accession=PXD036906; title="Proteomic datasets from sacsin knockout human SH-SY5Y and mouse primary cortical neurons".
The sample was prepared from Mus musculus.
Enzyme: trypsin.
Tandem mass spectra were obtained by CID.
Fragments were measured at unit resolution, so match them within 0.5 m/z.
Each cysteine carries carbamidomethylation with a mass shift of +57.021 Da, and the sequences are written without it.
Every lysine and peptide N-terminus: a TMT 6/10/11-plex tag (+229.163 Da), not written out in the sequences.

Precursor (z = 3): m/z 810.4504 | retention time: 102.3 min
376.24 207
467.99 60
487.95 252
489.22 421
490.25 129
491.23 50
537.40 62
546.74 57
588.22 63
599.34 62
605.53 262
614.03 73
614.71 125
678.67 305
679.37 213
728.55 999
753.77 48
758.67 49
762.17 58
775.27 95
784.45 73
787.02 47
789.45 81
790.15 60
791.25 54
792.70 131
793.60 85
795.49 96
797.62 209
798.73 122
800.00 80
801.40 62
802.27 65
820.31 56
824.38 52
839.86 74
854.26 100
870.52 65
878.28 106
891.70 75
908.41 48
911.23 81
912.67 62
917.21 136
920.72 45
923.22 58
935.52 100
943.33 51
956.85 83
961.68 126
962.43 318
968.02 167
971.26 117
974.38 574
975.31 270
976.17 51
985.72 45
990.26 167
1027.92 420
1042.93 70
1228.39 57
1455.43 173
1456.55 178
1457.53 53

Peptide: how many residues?
A total of 17 residues.

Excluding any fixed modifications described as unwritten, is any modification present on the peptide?
No modification to report.

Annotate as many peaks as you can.
b10++: 728.55
y7: 974.38
y2: 489.22
b16++: 1027.92
b15-H2O++ or b15-NH3++: 962.43
b9++: 678.67
y7 iso1: 975.31
y7++: 487.95
y1: 376.24
b10 iso1: 1456.55
b10: 1455.43
y2 iso1: 490.25
b8++: 614.71
b15++: 971.26
b13++: 878.28
y15++: 956.85
y3: 588.22
y8++: 537.40
b5-H2O: 908.41

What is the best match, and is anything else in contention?
TWFYVTTVEVPDSSVLK
Confidence: 0.99

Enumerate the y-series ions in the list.
y1, y2, y3, y7, y8 and y15.